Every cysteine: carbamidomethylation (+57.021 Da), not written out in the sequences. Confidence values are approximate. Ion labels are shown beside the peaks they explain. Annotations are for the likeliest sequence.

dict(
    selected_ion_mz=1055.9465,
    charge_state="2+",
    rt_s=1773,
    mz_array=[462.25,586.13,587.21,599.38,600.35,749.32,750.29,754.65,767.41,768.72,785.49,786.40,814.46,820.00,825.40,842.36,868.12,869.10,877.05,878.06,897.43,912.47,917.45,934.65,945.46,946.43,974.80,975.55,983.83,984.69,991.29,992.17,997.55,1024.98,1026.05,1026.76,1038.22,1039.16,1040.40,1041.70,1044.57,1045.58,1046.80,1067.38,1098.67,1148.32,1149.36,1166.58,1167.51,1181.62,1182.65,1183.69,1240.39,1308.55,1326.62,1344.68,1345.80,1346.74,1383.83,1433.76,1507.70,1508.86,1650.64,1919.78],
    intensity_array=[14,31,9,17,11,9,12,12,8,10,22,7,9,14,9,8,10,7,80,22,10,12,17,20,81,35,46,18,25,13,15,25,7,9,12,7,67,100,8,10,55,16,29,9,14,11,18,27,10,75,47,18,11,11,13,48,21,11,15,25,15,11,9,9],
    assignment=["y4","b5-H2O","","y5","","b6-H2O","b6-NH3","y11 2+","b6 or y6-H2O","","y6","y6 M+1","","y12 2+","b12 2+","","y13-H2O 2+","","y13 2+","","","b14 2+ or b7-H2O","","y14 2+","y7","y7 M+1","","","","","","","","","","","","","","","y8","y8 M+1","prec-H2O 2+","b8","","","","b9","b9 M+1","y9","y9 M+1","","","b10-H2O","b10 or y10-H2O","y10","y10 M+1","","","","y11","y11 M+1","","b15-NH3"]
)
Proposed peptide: ENDNMYYHVCWHSSIR (99%)
Modifications: only the fixed ones
Molecular formula: C91H127N27O28S2
Calculated monoisotopic mass: 2109.8785 Da
Explained intensity: 57%
Bond coverage: 11 of 15
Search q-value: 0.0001
Species: Trypanosoma brucei
Observed mass: 2109.878 Da

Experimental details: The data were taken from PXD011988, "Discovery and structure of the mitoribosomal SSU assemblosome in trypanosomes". Organism(s): Trypanosoma brucei brucei TREU927. Sample details: strain: TREU927; material: affinity-purified mitoribosomal small subunit assembly intermediate. The peptides result from digestion with trypsin. For these measurements the instrument was LTQ Orbitrap Elite. The fragment scans are low resolution (about ±0.5 m/z).